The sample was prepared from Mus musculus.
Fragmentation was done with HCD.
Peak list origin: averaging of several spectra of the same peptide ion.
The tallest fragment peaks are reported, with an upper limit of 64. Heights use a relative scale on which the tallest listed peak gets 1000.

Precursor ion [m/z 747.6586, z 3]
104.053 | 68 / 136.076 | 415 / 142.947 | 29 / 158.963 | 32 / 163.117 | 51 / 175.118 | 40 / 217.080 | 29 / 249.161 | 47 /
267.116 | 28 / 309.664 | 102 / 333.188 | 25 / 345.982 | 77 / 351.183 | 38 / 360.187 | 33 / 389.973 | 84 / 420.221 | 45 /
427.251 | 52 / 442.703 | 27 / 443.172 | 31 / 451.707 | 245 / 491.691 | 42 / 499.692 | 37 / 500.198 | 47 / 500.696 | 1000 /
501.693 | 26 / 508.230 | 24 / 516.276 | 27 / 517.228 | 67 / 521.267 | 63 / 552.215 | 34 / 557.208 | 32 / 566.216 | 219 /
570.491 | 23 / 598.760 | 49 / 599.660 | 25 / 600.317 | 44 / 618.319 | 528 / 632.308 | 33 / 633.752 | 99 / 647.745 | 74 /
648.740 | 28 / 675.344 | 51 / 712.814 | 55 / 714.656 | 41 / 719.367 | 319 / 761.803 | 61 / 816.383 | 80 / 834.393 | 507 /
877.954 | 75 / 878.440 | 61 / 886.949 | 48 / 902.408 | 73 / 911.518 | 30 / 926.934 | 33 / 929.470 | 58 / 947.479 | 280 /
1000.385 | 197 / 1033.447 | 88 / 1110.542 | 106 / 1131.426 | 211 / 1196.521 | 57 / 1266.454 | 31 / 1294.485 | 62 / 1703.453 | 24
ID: (itraq4)-RGSGS(ph)SEDMYLDTPTSASR (35%); or (itraq4)-RGSGSS(ph)EDMYLDTPTSASR (35%); or (itraq4)-RGS(ph)GSSEDMYLDTPTSASR (25%)
The peaks do not settle the modification site.
Source protein: Protein phosphatase 1 regulatory subunit 3A (Ppp1r3a, Q99MR9)
Protein's organism: Mus musculus
Fragment annotation for the first candidate: {"Imm-M": 104.053, "Imm-Y": 136.076, "y1": 175.118, "int. SE": 217.080, "y6(2+)": 309.664, "y3": 333.188, "y7-H2O(2+)": 351.183, "y7(2+)": 360.187, "y4": 420.221, "b3-H2O": 427.251, "b8-H3PO4(2+)": 451.707, "b8-H2O(2+)": 491.691, "b8(2+)": 500.696, "b9-H3PO4(2+)": 517.228, "y5": 521.267, "b9-H2O(2+)": 557.208, "b9(2+)": 566.216, "b10-H3PO4(2+)": 598.760, "y6": 618.319, "b10(2+)": 647.745, "b12-H3PO4(2+)": 712.814, "y7": 719.367, "b12(2+)": 761.803, "y8-H2O": 816.383, "y8": 834.393, "b8-H3PO4": 902.408, "y9-H2O": 929.470, "y9": 947.479, "b8": 1000.385, "b9-H3PO4": 1033.447, "y10": 1110.542, "b9": 1131.426, "b10-H3PO4": 1196.521, "b10": 1294.485}